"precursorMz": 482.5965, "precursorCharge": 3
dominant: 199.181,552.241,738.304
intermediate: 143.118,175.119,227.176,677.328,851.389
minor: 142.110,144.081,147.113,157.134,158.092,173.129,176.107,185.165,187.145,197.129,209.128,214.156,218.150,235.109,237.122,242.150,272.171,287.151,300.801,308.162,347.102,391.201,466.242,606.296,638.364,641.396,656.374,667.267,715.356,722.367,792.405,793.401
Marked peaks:
y_1: 147.11
y_2: 218.15
y_5: 606.30
b_7-H2O: 638.36
b_7: 656.37
y_6: 677.33
Likeliest peptide: KQLAAGSIADC(+57.02)LAK
Confidence: 90%
Not ruled out: n/a
Modifications: carbamidomethylation on C11
Chemical formula: C61H108N18O20S
Precursor mass error: -2.2 ppm
Matched intensity: 9%
Bond coverage: 5 of 13
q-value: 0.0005
Measured neutral mass: 1444.768 Da

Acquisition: The biological source of the sample is Rattus norvegicus. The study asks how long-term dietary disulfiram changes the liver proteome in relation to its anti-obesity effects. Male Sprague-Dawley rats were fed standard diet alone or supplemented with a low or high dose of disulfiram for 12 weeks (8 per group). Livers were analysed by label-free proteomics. Recorded for this sample: strain: Sprague-Dawley; material: liver; treatment: none (standard diet alone); dose: 0 mg/kg body weight; medium: standard diet; time: 12 weeks. The protease here was trypsin. MS2 spectra: HCD, acquired on Q Exactive.